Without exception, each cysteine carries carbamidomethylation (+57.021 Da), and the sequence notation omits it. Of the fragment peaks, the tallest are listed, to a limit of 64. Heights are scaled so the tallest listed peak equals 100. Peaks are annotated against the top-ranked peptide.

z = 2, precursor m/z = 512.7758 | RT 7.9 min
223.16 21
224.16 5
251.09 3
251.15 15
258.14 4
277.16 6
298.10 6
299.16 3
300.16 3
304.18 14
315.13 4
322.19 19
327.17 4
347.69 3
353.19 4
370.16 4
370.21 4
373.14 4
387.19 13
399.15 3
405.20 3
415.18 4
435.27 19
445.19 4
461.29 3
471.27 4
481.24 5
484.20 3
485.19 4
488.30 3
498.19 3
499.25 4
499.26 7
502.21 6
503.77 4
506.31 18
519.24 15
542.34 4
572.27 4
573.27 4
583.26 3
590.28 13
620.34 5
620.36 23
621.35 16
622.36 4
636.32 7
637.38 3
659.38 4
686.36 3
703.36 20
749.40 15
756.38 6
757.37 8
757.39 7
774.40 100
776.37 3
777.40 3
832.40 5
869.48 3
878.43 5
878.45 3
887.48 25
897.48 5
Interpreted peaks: y_3 +EEK = 405.20, y_4 +N = 519.24, y_5 +A = 590.28, y_6 +L = 703.36, y_7 +A = 774.40, y_8 +I = 887.48, b_2 +HI = 251.15, b_3 +A = 322.19, b_4 +L = 435.27, b_5 +A = 506.31, b_6 +N = 620.36, b_7 +E = 749.40, b_8 +E = 878.43, y_2-H2O = 258.14, y_3-H2O = 387.19, y_4-NH3 = 502.21, y_5-H2O = 572.27, y_7-H2O = 756.38, y_7-NH3 = 757.37, y_8-H2O = 869.48, b_3-H2O = 304.18, b_5-H2O = 488.30, a_2 = 223.16, parent-H2O++ = 503.77, int ANE = 315.13, int ALAN = 370.21, int NEE = 373.14
Call: HIALANEEK (prob. 99%)
Error: +2.1 ppm
Explained intensity: 70%
Bond coverage: 8 of 8

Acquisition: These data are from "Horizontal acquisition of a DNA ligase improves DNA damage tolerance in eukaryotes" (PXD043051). Source organism: Adineta vaga. Sample conditions: material: whole animal soluble protein extract. The protein sample was treated with trypsin for digestion. MS instrument: timsTOF Pro.